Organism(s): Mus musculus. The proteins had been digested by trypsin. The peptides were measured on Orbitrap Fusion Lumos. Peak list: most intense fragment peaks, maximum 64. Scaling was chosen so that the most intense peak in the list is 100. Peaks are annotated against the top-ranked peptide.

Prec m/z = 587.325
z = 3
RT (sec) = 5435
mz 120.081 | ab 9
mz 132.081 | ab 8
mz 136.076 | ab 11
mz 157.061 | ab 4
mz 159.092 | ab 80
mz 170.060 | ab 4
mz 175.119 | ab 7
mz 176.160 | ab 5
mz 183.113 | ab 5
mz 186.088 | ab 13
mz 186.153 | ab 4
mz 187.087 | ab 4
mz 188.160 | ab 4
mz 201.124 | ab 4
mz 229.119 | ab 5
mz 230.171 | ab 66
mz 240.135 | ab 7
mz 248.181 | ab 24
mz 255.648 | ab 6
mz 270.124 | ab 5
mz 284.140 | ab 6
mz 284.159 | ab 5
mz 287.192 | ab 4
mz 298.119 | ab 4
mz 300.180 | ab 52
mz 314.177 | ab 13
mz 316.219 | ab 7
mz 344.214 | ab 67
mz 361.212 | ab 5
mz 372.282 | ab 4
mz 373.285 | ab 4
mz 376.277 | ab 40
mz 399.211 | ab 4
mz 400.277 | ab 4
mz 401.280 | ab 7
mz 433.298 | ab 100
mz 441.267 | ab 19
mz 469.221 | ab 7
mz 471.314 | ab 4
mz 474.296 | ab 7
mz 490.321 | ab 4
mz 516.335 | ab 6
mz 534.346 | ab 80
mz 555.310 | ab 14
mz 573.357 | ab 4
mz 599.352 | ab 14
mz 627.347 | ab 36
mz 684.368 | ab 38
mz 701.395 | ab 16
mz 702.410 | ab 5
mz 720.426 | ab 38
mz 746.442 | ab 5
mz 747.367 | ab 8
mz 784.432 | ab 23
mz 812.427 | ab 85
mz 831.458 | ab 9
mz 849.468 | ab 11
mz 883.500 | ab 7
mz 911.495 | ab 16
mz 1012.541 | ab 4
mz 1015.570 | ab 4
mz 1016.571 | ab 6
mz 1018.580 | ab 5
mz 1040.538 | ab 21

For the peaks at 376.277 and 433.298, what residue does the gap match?
A gap of 57.021 fits glycine (G), residue mass 57.021.

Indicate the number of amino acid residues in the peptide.
It has 11 residues.

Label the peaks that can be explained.
y1 at 376.277; y2 at 433.298; y3 at 534.346; y4 at 720.426; y5 at 849.468; b1 at 344.214; b2 at 441.267; b3 at 627.347; b4 at 684.368; b5 at 812.427; b6 at 911.495; b7 at 1040.538; y3-H2O at 516.335; y4-H2O at 702.410; y5-H2O at 831.458; a1 at 316.219; a3 at 599.352; a5 at 784.432; a6 at 883.500; a7 at 1012.541; internal GQ at 186.088; internal VE-CO at 201.124; internal VE at 229.119; internal PW at 284.140; internal PWGQ at 469.221; imm W at 159.092; cleaved tag at 230.171

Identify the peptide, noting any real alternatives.
1. [+229.1629]-NPWGQVEWTGK[+229.1629], 0.99